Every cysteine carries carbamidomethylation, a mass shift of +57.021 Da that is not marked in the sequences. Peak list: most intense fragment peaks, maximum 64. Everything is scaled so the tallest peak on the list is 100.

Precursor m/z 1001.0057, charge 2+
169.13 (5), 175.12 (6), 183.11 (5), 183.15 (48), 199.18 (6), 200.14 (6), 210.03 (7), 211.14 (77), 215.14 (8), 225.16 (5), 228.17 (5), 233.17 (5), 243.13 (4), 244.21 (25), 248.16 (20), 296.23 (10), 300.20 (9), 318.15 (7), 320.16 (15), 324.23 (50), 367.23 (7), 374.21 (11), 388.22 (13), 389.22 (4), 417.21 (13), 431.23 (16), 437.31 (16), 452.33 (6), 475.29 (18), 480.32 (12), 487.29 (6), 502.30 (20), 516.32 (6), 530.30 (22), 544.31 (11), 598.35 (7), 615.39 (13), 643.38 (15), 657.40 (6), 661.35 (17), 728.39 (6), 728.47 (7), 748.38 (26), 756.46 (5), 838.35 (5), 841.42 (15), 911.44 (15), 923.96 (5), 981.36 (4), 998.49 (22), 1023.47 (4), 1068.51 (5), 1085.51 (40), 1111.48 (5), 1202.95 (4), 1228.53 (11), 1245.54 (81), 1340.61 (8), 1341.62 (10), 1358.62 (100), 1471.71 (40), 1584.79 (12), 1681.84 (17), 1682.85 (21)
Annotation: 248.16 [y2], 475.29 [y4], 661.35 [y6], 748.38 [y7], 911.44 [y8], 1085.51 [y10], 1245.54 [y11], 1358.62 [y12], 1471.71 [y13], 1584.79 [y14], 1681.84 [y15], 841.42 [y15(2+)], 320.16 [b3], 417.21 [b4], 530.30 [b5], 643.38 [b6], 756.46 [b7], 1340.61 [y12-18], 389.22 [a4], 502.30 [a5], 615.39 [a6], 728.47 [a7], 183.15 [internal PL-28], 211.14 [internal PL], 215.14 [internal IT], 318.15 [internal GYP], 324.23 [internal PLI], 374.21 [internal YPL], 431.23 [internal GYPL], 437.31 [internal PLIL], 487.29 [internal YPLI], 1341.62 [y12-18 iso1], 1682.85 [y15 iso1]
Call: VGYPLILCSSYSGENITK
Estimated confidence: almost certain
Modified residues: only the fixed ones | Molecular formula: C89H141N21O29S | Calculated mass: 1999.9925 Da | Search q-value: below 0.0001 | Protein match: Rab family GTPase (EHI_040310, A0A8U0WPB0) | Residues the ladder does not order: V1-Y3, G13-E14, N15-I16, T17-K18

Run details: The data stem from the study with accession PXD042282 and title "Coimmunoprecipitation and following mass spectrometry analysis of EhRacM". Material from Entamoeba histolytica HM-1:IMSS was analysed. Recorded for this sample: strain: HM-1:IMSS; material: trophozoites; genotype: HA-EhRacM overexpression; treatment: DSP crosslinking; medium: BIS medium; extract: anti-HA co-immunoprecipitation eluate. The peptides result from digestion with trypsin. Analysis was carried out on Orbitrap Fusion Lumos.